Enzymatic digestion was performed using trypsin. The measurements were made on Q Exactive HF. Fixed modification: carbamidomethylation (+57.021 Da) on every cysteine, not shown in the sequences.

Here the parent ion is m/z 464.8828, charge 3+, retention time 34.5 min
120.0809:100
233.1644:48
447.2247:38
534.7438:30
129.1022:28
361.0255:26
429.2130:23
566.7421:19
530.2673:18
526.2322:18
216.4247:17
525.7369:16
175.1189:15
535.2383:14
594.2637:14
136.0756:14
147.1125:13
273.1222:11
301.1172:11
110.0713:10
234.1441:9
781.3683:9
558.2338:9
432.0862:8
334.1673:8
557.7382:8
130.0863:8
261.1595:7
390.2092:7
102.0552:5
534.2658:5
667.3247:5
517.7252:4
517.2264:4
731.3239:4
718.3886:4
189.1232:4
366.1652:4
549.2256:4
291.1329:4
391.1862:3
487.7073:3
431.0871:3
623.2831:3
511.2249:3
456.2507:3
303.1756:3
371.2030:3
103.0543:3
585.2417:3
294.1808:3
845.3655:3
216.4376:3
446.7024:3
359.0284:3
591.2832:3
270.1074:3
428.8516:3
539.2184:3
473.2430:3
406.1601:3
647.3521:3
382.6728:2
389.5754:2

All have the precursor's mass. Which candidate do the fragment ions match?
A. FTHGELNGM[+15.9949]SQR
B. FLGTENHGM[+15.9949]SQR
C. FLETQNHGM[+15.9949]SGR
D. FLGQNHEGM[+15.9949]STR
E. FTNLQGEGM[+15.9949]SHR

B: FLGTENHGM[+15.9949]SQR.

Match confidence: near certain
Fragment matches:
E immonium 102.06
H immonium 110.07
F immonium 120.08
y1 175.12
a2 233.16
b2 261.16
y2 303.18
y6-64(2+) 334.17
y6(2+) 366.17
y3 390.21
b7-18(2+) 391.19
y4-64 473.24
y8(2+) 487.71
y5-64 530.27
y10-64(2+) 534.74
y10-18(2+) 557.74
y10-17(2+) 558.23
y10(2+) 566.74
y11-64(2+) 591.28
y5 594.26
y11(2+) 623.28
y6-64 667.32
y6 731.32
y7-64 781.37
y7 845.37